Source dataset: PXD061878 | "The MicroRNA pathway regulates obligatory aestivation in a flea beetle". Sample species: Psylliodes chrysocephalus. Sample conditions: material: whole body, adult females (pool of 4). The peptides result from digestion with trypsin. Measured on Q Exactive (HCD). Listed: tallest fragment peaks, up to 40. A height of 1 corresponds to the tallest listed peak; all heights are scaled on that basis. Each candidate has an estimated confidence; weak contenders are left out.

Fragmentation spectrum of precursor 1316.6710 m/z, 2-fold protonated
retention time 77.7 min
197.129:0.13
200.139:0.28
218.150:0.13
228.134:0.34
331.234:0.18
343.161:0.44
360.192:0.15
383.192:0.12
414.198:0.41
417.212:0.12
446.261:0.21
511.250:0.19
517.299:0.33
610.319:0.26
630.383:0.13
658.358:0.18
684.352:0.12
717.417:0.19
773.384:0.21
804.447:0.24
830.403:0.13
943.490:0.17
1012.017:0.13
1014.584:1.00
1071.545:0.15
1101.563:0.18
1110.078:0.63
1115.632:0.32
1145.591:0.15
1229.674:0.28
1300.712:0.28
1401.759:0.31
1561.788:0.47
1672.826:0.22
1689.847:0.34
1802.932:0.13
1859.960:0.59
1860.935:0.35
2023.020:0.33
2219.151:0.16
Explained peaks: y10 at 1014.584, y21(2+) at 1110.078, y18 at 1859.960, y15 at 1561.788, b3 at 343.161, b4 at 414.198, b2 at 228.134, y16 at 1689.847, y19 at 2023.020, y5 at 517.299, y11 at 1115.632, y14 at 1401.759, y13 at 1300.712, a2 at 200.139, y12 at 1229.674, b6 at 610.319, y8 at 804.447, y16-NH3 at 1672.826, y4 at 446.261, b7 at 773.384, y7 at 717.417, b5 at 511.250, y21-NH3(2+) at 1101.563, PVYGLQ internal at 658.358, y3 at 331.234, b9 at 943.490, y21 at 2219.151, y22(2+) at 1145.591, PVY internal at 360.192, b10 at 1071.545, y2 at 218.150, y17 at 1802.932, y6 at 630.383, y19(2+) at 1012.017, PV internal at 197.129, b8 at 830.403, DAPV internal at 383.192, PVYG internal at 417.212
Leading candidate: NIDAPVYGLQC[Carbamidomethyl]TANTPLSSIADLAK
Confidence: very high, 99%
Competing matches: none
PTMs: carbamidomethylation on C11
Calculated monoisotopic mass: 2631.3214 Da
Precursor mass error: +2.3 ppm
Matched intensity: 96%
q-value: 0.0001
Protein's organism: Psylliodes chrysocephalus
Precursor neutral mass: 2631.327 Da